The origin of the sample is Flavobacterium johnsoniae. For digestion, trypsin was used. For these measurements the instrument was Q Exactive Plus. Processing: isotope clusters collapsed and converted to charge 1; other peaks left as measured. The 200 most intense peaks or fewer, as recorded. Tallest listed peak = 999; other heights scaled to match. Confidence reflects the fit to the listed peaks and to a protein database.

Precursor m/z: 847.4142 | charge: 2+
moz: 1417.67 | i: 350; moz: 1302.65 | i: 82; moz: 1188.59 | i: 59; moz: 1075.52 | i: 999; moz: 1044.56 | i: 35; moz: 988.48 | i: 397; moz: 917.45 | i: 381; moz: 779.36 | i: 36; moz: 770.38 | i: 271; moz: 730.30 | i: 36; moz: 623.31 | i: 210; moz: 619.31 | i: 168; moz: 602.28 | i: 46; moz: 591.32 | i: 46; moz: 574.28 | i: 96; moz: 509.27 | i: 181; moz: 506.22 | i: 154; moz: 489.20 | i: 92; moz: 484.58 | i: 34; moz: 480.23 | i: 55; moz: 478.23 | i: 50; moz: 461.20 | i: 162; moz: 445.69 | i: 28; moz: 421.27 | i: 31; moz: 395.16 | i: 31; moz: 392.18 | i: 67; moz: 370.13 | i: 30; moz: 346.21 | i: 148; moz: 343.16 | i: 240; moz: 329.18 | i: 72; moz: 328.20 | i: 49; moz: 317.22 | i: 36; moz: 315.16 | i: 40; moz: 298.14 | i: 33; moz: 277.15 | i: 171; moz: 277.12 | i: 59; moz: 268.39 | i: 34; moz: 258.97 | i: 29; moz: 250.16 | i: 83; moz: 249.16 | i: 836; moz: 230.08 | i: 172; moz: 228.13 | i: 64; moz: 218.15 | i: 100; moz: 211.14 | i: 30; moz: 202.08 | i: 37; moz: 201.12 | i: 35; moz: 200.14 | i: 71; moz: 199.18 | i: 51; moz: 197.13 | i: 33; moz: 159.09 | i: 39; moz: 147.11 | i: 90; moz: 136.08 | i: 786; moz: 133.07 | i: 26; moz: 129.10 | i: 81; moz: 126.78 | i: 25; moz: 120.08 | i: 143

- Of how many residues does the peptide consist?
  14 amino acid residues.

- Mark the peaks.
  147.11 y1; 218.15 y2; 346.21 y3; 509.27 y4; 623.31 y5; 770.38 y6; 917.45 y7; 988.48 y8; 1075.52 y9; 1188.59 y10; 1302.65 y11; 1417.67 y12; 277.15 b2; 392.18 b3; 506.22 b4; 619.31 b5; 129.10 y1-H2O; 200.14 y2-H2O; 201.12 y2-NH3; 328.20 y3-H2O; 329.18 y3-NH3; 489.20 b4-NH3; 602.28 b5-NH3; 249.16 a2; 478.23 a4; 591.32 a5; 202.08 DN-CO internal; 228.13 NL internal; 230.08 DN internal; 315.16 NLS internal; 343.16 IDN internal; 120.08 Imm-F; 136.08 Imm-Y; 250.16 a2 13C

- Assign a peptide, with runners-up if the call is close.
  YIDNLSAFFNYQAK
Estimated confidence: 0.99

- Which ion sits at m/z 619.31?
  m/z 619.31 is labelled b5, which refers to the first 5 residues (YIDNL), charge 1+.

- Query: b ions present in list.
  b2, b3, b4 and b5.